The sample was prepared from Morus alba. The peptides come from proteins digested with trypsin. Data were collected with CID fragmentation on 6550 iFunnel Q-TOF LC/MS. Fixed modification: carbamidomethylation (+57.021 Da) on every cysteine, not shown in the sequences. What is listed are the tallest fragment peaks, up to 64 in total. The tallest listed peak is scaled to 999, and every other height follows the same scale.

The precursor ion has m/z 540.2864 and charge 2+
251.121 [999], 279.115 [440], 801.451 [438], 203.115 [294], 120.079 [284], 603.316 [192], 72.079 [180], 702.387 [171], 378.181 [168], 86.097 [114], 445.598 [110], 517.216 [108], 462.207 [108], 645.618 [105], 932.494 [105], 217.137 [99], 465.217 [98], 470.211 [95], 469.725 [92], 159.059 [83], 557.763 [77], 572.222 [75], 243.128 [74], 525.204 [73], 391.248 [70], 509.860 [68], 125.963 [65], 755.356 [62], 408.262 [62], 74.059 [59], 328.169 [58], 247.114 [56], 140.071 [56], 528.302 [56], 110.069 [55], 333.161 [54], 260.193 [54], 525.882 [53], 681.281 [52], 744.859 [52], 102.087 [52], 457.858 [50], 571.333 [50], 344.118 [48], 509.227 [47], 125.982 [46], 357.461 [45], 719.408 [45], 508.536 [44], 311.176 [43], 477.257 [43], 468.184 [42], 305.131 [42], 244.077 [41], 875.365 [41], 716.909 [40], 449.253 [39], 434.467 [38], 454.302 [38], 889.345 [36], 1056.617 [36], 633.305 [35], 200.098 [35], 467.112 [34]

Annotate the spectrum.
y2 +LK	260.193
y5 +PDM	603.316
y6 +V	702.387
y7 +V	801.451
y8 +M	932.494
b2 +FM	279.115
b3 +V	378.181
b4 +V	477.257
a2	251.121
imm(V)	72.079
imm(L/I)	86.097
imm(F)	120.079

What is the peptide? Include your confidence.
FMVVPDMLK
Confidence: 99%